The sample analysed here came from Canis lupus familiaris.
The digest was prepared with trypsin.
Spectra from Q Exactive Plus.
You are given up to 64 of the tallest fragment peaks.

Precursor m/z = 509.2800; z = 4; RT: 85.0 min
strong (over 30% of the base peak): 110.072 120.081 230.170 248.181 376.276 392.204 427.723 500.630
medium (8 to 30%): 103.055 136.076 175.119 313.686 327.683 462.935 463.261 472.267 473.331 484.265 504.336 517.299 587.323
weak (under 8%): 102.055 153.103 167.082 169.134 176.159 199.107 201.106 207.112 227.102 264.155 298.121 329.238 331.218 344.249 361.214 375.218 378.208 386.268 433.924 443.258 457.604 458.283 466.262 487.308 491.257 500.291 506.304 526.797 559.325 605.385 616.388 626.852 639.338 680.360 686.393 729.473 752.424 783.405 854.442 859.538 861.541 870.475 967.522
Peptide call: (+229.16)-MVGHEALPMSFTQK(+229.16) (very strong)
Molecular formula: C85[13C]8H150N20[15N]2O24S2
Calculated mass: 2033.0844 Da
Intensity explained: 48%
Cleavages seen: 9 of 13
Neutral mass: 2033.091 Da
Cleavage: one end was not made by the enzyme
Order not shown by the fragments: V2-G3, P8-F11
Matched peaks: 120.081 = F immonium, 230.170 = whole tag, 427.723 = b6(2+), 376.276 = y1, 110.072 = H immonium, 392.204 = b5(2+), 327.683 = b4(2+), 517.299 = b3, 504.336 = y2, 484.265 = b7(2+), 487.308 = y2-17, 102.055 = E immonium, 605.385 = y3, 854.442 = b6, 783.405 = b5, 361.214 = b1, 967.522 = b7